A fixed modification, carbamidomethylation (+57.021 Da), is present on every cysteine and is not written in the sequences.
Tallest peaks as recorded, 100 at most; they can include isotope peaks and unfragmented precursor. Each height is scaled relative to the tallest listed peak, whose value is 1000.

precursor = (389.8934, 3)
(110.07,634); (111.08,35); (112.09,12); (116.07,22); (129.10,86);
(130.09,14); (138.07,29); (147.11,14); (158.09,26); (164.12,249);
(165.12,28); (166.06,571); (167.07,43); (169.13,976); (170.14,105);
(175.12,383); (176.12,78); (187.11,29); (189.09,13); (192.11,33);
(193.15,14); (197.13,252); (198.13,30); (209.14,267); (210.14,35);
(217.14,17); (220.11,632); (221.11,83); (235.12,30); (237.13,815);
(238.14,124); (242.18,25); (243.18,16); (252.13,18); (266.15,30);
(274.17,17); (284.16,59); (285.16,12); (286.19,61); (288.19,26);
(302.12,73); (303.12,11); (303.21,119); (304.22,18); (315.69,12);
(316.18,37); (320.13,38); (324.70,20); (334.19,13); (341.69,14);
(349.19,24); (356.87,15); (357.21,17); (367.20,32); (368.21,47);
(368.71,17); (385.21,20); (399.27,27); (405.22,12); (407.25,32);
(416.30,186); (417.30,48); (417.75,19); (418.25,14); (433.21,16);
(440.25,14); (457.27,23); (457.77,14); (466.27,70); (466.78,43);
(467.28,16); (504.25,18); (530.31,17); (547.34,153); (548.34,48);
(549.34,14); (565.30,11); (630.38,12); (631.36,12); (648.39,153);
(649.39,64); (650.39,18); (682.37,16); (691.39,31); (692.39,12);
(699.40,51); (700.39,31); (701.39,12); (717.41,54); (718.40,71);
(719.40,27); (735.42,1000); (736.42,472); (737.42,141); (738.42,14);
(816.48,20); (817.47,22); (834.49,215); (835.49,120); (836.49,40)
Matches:
- VHPVSTMVKGL 0.90
Modifications: none; Chemical formula: C52H90N14O14S; Bond coverage: 6 of 10; Source protein: L-lactate dehydrogenase C chain (LDHC, P07864); Species: Homo sapiens
Ions assigned:
y7: 735.42
b2: 237.13
imm. H: 110.07
y7 13C: 736.42
a2: 209.14
y8: 834.49
y5: 547.34
y6: 648.39
y7 13C2: 737.42
b2 13C: 238.14
y8 13C: 835.49
y7-17: 718.40
y9^2: 466.27
y6 13C: 649.39
y7-18: 717.41
y5 13C: 548.34
y7^2: 368.21
y9^2 13C: 466.78
y8 13C2: 836.49
a2 13C: 210.14
imm. H 13C: 111.08
y7-17 13C: 719.40
y9-18^2: 457.27
y6^2: 324.70
y8-18: 816.48
y8^2: 417.75
y6 13C2: 650.39
y10^3 13C: 357.21
y7^2 13C: 368.71
y5^2: 274.17
b4^2: 217.14
y5-17: 530.31
y9^2 13C2: 467.28
y10^3: 356.87
y7 13C3: 738.42
y8^2 13C: 418.25
y9-18^2 13C: 457.77
y6-18: 630.38
y6-17: 631.36
y6-18^2: 315.69

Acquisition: The sample was sourced from Homo sapiens. Fragmentation was done with HCD.